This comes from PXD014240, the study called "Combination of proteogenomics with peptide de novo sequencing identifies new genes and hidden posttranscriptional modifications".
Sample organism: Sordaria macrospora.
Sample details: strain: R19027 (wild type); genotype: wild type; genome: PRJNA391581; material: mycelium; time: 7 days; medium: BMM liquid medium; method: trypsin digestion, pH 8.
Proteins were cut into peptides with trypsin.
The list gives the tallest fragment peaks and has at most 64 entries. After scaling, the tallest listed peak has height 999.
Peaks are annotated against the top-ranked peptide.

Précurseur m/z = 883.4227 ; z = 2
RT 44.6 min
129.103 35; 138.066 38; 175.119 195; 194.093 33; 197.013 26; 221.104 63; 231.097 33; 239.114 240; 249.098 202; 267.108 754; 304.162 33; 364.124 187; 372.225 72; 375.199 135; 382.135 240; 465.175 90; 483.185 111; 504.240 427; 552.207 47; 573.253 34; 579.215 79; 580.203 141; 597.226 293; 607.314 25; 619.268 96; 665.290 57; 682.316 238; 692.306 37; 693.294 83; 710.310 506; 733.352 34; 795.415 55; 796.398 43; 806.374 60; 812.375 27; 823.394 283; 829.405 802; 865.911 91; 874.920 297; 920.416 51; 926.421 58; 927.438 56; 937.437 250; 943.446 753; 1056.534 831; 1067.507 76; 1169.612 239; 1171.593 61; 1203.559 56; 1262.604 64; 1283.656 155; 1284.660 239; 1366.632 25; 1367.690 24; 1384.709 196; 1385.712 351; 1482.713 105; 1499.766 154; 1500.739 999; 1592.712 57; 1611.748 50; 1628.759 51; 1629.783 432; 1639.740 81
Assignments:
ion	m/z
y1	175.12
a2	239.11
b2-H2O	249.10
b2	267.11
y2	304.16
b3-H2O	364.12
y3	375.20
b3	382.14
b4-H2O	465.18
b4	483.19
y4	504.24
b5-H2O	579.22
b5-NH3	580.20
b5	597.23
y5	619.27
a6	682.32
b6-H2O	692.31
b6	710.31
b7-NH3	806.37
y7-NH3	812.38
b7	823.39
y7	829.41
b8-NH3	920.42
y8-NH3	926.42
b8	937.44
y8	943.45
y9	1056.53
y10	1169.61
b11	1262.60
y11	1283.66
y11+i	1284.66
y12-NH3	1367.69
y12	1384.71
y13-NH3	1482.71
y14-NH3	1611.75
Top hit: HEDTNIINPLDEAER (99%)
Modifications: none
Elemental formula: C73H116N22O29
Monoisotopic mass: 1764.8279 Da
Precursor error: +1.7 ppm
Matched intensity: 70%
Backbone bonds with an ion: 12 of 14
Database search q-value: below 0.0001
Protein match: DNA mismatch repair protein HSM3 N-terminal domain-containing protein (SMACR_09050, A0A8S8ZKG2)
Protein positions: 227-241
Organism: Sordaria macrospora
Measured neutral mass: 1764.831 Da
Order taken from the database: H1-E2, P9-L10